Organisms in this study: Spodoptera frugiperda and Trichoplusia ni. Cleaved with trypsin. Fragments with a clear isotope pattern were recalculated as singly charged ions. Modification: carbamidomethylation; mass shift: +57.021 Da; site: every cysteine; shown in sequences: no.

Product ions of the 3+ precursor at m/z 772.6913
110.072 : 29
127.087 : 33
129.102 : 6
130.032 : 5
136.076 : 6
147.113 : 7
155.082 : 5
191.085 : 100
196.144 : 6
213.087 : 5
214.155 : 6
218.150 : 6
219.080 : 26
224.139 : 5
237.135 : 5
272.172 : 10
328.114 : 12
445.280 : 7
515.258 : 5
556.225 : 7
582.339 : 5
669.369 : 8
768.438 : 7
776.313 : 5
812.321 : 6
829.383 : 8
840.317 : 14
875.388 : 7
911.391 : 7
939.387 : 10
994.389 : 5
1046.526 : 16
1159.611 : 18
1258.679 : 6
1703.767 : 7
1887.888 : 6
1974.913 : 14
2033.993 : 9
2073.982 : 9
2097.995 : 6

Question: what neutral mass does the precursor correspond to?
The value is 2315.052 Da, the product of (m/z − 1.00728) and 3.

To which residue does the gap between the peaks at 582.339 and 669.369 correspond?
A difference of 87.030 is observed; it matches serine (S), residue mass 87.032.

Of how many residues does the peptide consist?
20 residues in total.

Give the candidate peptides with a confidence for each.
M[Oxidation]APDDLDM[Oxidation]HVIYDVSHNIAK [confident, 99%]

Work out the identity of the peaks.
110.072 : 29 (imm(H))
127.087 : 33 (none)
129.102 : 6 (y1-H2O)
130.032 : 5 (none)
136.076 : 6 (imm(Y))
147.113 : 7 (y1)
155.082 : 5 (b2-CH4SO)
191.085 : 100 (a2)
196.144 : 6 (none)
213.087 : 5 (internal-PD)
214.155 : 6 (none)
218.150 : 6 (y2)
219.080 : 26 (b2)
224.139 : 5 (none)
237.135 : 5 (internal-HV)
272.172 : 10 (none)
328.114 : 12 (internal-PDD)
445.280 : 7 (y4)
515.258 : 5 (y9-NH3++)
556.225 : 7 (internal-PDDLD)
582.339 : 5 (y5)
669.369 : 8 (y6)
768.438 : 7 (y7)
776.313 : 5 (none)
812.321 : 6 (none)
829.383 : 8 (none)
840.317 : 14 (none)
875.388 : 7 (none)
911.391 : 7 (none)
939.387 : 10 (none)
994.389 : 5 (b9-CH4SO)
1046.526 : 16 (y9)
1159.611 : 18 (y10)
1258.679 : 6 (y11)
1703.767 : 7 (none)
1887.888 : 6 (none)
1974.913 : 14 (none)
2033.993 : 9 (y18-CH4SO)
2073.982 : 9 (none)
2097.995 : 6 (y18)

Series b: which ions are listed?
b2.

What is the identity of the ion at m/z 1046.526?
m/z 1046.526 is y9: the last 9 residues (YDVSHNIAK), charge 1+.

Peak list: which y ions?
y1, y2, y4, y5, y6, y7, y9, y10, y11 and y18.

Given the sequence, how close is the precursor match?
Since the calculated m/z is 772.6927, the error works out to -1.8 ppm.